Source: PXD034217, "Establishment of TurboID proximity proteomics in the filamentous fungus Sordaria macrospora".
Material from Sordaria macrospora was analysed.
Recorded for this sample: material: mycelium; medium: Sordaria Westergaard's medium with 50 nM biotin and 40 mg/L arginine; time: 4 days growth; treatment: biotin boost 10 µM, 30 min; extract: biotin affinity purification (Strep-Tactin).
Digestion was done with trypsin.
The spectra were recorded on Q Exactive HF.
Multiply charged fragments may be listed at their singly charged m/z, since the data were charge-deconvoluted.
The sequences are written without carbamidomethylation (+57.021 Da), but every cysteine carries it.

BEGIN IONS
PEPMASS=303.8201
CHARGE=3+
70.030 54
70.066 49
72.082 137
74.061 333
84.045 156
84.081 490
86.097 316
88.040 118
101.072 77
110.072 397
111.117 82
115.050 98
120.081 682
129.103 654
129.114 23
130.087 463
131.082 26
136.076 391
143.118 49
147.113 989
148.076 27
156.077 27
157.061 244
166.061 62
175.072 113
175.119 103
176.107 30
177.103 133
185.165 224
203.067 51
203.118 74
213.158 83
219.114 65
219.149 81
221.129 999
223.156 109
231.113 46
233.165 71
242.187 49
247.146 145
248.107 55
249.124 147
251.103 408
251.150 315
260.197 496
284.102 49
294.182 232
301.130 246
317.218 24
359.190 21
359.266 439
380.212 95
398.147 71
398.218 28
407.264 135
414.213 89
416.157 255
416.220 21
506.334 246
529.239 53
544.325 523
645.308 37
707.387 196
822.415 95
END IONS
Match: SDYHLFK
Estimated confidence: confident, 99%
PTMs: none | Chemical formula: C43H60N10O12 | Monoisotopic mass: 908.4392 Da | Error: -0.8 ppm | Matched intensity: 52% | Neutral mass: 908.438 Da
Identified fragments:
| m/z | ion |
|---|---|
| 74.06 | y1²⁺ |
| 84.08 | Imm-K-NH3 |
| 86.10 | Imm-L/I |
| 88.04 | Imm-D |
| 110.07 | Imm-H |
| 120.08 | Imm-F |
| 129.10 | y1-H2O |
| 130.09 | y1-NH3 |
| 136.08 | Imm-Y |
| 147.11 | y1 |
| 175.07 | a2 |
| 203.07 | b2 |
| 294.18 | y2 |
| 398.22 | internal-HLF |
| 407.26 | y3 |
| 414.21 | internal-YHL |
| 416.16 | internal-DYH |
| 529.24 | internal-DYHL |
| 544.33 | y4 |
| 707.39 | y5 |
| 822.42 | y6 |